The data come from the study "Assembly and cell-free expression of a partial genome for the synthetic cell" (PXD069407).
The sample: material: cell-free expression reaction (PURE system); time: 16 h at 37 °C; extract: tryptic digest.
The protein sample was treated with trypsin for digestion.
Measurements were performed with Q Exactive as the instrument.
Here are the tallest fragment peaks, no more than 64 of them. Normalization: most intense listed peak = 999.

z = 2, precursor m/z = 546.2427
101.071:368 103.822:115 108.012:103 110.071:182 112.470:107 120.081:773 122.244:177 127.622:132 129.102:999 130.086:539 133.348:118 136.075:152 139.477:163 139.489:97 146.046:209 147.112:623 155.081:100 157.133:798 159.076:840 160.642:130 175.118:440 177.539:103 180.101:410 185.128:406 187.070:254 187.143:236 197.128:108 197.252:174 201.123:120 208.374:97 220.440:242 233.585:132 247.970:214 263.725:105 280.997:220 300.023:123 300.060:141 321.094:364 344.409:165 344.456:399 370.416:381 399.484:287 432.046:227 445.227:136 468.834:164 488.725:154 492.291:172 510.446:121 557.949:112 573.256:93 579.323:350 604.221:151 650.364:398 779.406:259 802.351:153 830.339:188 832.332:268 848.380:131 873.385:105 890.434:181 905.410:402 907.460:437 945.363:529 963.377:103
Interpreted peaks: {"y1+": 147.112, "y5+": 573.256, "y7+": 848.380, "y8+": 905.410, "y9++": 488.725, "b2+": 187.070, "b9+": 945.363, "y1-H2O+": 129.102, "y1-NH3+": 130.086, "a2+": 159.076, "Imm-Q": 101.071, "Imm-F": 120.081}
Best hit: DAGFQAFADK with a sodium ion in place of a proton (+21.982 Da); the site is not settled [90%]
Observed mass: 1090.471 Da